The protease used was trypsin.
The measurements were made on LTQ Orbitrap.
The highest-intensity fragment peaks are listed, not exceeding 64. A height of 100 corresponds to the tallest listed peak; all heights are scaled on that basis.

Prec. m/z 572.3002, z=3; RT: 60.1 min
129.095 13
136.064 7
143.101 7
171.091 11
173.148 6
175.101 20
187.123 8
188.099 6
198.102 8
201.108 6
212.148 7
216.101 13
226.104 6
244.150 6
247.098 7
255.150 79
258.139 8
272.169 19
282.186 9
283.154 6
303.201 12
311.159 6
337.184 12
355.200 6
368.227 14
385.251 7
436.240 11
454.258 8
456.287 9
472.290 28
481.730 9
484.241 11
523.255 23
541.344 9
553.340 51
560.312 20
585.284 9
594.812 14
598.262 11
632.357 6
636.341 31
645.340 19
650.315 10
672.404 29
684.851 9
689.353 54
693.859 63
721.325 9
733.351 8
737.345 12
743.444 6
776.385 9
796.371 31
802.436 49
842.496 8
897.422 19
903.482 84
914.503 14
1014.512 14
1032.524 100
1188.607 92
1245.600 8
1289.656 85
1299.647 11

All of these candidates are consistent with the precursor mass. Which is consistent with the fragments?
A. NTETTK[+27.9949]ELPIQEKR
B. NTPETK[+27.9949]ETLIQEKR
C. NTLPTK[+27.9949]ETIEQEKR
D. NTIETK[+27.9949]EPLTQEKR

Which one? C, NTLPTK[+27.9949]ETIEQEKR. Matched b and y fragment ions: 2 for A, 2 for B, 10 for C and 3 for D.

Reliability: 0.90
Peaks accounted for: 560.312 y4 | 689.353 y5 | 802.436 y6 | 903.482 y7 | 1032.524 y8 | 1188.607 y9 | 594.812 y9(2+) | 1289.656 y10 | 645.340 y10(2+) | 693.859 y11(2+) | 1014.512 y8-H2O | 684.851 y11-H2O(2+) | 188.099 a2 | 585.284 internal PTK[+27.9949]ET